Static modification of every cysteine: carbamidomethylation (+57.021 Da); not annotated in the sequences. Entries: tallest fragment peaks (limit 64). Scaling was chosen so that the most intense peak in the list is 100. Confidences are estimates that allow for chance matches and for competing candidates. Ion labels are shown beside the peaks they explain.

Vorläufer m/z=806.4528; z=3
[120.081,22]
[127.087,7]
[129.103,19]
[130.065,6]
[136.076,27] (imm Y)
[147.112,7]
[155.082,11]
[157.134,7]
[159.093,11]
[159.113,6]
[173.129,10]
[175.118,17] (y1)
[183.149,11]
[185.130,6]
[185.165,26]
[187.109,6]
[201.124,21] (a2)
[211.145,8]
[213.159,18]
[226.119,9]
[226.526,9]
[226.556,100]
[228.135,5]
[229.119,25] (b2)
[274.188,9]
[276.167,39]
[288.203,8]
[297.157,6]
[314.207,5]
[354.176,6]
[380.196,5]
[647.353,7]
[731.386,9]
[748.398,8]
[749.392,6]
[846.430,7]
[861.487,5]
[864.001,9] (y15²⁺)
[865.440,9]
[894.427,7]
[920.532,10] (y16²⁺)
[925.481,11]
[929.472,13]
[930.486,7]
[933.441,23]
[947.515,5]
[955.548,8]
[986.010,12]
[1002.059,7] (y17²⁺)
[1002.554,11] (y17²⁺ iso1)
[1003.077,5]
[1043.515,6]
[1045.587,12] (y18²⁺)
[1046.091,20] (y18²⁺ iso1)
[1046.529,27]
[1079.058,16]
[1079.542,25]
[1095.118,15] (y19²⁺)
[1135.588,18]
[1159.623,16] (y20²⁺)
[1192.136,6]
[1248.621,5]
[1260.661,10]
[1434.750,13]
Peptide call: VEVSYILPRPELADLLGITYR - 0.90
Modifications: none | Formula: C112H181N27O32 | Precursor error: -0.0 ppm | Explained intensity: 23% | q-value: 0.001 | Order not fixed by the main ion series: L7-Y20

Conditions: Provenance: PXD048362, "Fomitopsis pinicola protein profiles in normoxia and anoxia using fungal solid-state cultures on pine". Origin (species): Fomitopsis pinicola. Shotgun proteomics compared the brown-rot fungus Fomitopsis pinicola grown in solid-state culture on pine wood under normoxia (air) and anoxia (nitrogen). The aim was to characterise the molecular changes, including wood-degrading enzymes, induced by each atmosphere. Protein digestion was performed with trypsin. Spectrometer: Orbitrap Exploris 480.